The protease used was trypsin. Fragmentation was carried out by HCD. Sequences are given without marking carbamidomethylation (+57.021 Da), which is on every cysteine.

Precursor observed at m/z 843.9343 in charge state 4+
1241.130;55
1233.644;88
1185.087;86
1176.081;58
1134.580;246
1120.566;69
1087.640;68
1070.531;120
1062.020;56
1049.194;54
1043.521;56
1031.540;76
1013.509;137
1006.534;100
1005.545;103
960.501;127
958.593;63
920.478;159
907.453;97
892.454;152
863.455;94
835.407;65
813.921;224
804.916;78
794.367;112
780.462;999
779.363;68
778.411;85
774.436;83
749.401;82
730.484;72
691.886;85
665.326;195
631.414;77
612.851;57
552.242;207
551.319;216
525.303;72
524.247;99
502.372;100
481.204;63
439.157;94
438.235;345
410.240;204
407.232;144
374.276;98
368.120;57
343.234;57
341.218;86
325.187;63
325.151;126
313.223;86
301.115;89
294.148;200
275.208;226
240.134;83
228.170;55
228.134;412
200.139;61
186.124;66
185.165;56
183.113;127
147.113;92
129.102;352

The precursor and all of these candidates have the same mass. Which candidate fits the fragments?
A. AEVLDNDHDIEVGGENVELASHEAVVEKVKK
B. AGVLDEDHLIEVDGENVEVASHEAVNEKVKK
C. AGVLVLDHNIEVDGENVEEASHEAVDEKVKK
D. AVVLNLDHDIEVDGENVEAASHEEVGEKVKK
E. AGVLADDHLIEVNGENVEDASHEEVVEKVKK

Answer: E

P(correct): 0.99
Assignments:
147.113 y1 +K
275.208 y2 +K
374.276 y3 +V
502.372 y4 +K
631.414 y5 +E
730.484 y6 +V
958.593 y8 +EV
1087.640 y9 +E
612.851 y10++ +H
691.886 y12++ +AS
749.401 y13++ +D
813.921 y14++ +E
863.455 y15++ +V
920.478 y16++ +N
1013.509 y18++ +GE
1070.531 y19++ +N
1241.130 y22++ +IEV
1049.194 y28+++
228.134 b3 +AGV
341.218 b4 +L
779.363 b8
892.454 b9 +L
1005.545 b10 +I
1134.580 b11 +E
1233.644 b12 +V
129.102 y1-H2O
804.916 y14-H2O++
1062.020 y19-NH3++
1176.081 y21-NH3++
200.139 a3
313.223 a4
301.115 int. NGE
368.120 int. DDH
439.157 int. ADDH
481.204 int. DDHL